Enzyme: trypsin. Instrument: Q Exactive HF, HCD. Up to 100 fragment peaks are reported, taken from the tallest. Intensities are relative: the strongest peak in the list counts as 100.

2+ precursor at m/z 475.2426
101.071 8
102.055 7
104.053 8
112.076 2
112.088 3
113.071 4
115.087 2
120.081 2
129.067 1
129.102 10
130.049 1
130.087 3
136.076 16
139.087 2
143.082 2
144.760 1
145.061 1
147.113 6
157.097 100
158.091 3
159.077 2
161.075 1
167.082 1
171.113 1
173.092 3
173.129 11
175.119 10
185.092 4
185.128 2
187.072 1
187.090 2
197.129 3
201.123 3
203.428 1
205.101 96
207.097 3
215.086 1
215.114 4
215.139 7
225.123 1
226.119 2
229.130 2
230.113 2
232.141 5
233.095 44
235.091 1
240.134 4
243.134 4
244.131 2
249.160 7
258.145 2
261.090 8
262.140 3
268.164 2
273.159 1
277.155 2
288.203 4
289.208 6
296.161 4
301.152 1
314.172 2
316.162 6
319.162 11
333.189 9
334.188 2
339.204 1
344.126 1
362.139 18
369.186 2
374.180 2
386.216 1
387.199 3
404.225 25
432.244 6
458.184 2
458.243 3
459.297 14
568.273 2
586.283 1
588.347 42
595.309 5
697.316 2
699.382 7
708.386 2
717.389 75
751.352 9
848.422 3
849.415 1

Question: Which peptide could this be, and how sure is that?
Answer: TMELAATGR (99%)

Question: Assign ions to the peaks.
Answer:
mz,ion
102.055,immonium E
104.053,immonium M
112.088,immonium R-NH3
115.087,int(AA-CO)
143.082,int(AA)
158.091,y_1-NH3
159.077,int(TG)
173.092,int(AT)
175.119,y_1
185.128,int(LA)
205.101,a_2
215.086,b_2-H2O
215.114,y_2-NH3
215.139,int(EL-CO)
225.123,int(EL-H2O)
226.119,int(AAT-H2O)
229.130,y_5-H2O++
230.113,int(ATG)
232.141,y_2
233.095,b_2
243.134,int(EL)
244.131,int(AAT)
261.090,int(ME)
296.161,int(ELA-H2O)
301.152,int(AATG)
314.172,int(ELA)
316.162,y_3-NH3
333.189,y_3
344.126,b_3-H2O
362.139,b_3
386.216,y_4-H2O
387.199,y_4-NH3
404.225,y_4
588.347,y_6
699.382,y_7-H2O
717.389,y_7
848.422,y_8

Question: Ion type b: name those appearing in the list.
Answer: b2 and b3.